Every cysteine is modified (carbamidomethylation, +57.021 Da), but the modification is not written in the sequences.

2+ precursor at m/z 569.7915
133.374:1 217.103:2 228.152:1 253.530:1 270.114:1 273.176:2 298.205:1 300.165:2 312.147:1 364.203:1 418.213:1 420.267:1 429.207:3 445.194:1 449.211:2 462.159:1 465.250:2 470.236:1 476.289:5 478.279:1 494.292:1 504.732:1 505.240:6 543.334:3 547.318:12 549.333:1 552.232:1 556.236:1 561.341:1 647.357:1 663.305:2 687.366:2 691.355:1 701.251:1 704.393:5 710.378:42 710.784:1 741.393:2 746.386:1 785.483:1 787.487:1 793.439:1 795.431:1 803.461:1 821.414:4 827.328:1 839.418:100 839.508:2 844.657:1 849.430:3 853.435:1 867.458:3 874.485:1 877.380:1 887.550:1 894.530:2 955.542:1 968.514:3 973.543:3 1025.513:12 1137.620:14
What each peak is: 476.289 (y4); 547.318 (y5); 710.378 (y6); 839.418 (y7); 1025.513 (y8); 300.165 (b2); 429.207 (b3); 663.305 (b5); 821.414 (y7-18); 504.732 (y8-17(2+))
Best candidate: LWEYAITSR
Match confidence: near certain
PTMs: none
Formula: C53H79N13O15
Theoretical neutral mass: 1137.5819 Da
Matched intensity: 66%
Cleavages seen: 5 of 8
Protein match: Actin (PDIGIT_LOCUS11971, A0A9W4UMS0)
Residues: 96-104
Neutral mass: 1137.568 Da
Residues whose order the peaks leave open: I6-R9

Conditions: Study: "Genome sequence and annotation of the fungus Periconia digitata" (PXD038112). Organism(s): Periconia digitata. Conditions of this sample: strain: Y3 (CNCM I-4278); material: mycelium. Digestion enzyme: trypsin. Mass spectrometer used: timsTOF Pro.